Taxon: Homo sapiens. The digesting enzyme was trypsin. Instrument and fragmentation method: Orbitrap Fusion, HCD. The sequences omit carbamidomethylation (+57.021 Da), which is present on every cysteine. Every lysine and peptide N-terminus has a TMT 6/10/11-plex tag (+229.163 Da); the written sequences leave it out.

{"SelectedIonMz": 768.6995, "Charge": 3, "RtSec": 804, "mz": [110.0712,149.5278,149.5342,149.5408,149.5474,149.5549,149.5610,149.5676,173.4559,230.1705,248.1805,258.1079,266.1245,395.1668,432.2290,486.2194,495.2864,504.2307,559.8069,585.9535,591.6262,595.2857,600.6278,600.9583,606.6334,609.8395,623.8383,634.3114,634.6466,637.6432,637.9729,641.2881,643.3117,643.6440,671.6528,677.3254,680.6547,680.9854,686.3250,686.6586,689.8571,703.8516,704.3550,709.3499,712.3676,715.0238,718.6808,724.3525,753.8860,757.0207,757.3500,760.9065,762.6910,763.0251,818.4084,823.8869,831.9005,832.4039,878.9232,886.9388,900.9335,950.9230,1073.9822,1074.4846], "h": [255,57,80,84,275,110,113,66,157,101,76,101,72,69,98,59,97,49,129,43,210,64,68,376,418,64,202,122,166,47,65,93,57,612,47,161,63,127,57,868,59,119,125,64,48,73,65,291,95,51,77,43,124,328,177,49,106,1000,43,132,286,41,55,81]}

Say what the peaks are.
110.0712 immonium H, 230.1705 intact tag, 395.1668 int. QEH, 432.2290 b2, 486.2194 y4-H2O, 495.2864 b5 2+, 504.2307 y4, 559.8069 b6 2+, 623.8383 b7 2+, 641.2881 y5, 703.8516 b8 2+, 704.3550 b8 2+ isotope, 762.6910 p-H2O 3+, 763.0251 p-NH3 3+, 823.8869 b10-NH3 2+, 832.4039 b10 2+, 900.9335 b11 2+

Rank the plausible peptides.
1. SDKAEEQCQEHQELD 0.99

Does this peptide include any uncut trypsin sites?
The count is 1, after K3.

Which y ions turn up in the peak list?
y4 and y5.

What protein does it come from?
A-kinase anchor protein 4 (AKAP4, Q5JQC9), residues 670 to 684.

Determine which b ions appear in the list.
b2, b5, b6, b7, b8, b10 and b11.